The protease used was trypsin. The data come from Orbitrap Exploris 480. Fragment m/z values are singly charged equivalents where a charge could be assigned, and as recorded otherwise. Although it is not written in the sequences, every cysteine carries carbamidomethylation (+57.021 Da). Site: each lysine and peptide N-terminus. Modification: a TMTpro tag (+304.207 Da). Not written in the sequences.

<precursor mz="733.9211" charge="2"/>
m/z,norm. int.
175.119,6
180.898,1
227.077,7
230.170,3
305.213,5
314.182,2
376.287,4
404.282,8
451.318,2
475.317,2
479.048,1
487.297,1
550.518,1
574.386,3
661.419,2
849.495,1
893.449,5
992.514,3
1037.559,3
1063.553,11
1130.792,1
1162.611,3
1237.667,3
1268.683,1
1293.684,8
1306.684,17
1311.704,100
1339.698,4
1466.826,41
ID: VAVSSTMGVGVR - 0.99
PTMs: only the fixed ones | Calculated mass: 1465.8247 Da | Intensity explained: 39% | Cleavages seen: 8 of 11 | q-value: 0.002 | Neutral mass: 1465.828 Da | Order not shown by the fragments: S5-T6, V9-V11
Fragment matches:
* 175.119 = y1
* 305.213 = intact tag
* 314.182 = y3-17
* 376.287 = a1
* 404.282 = b1
* 475.317 = b2
* 487.297 = y5
* 574.386 = b3
* 661.419 = b4
* 849.495 = b6
* 893.449 = y9
* 992.514 = y10
* 1037.559 = b8
* 1063.553 = y11
* 1466.826 = prec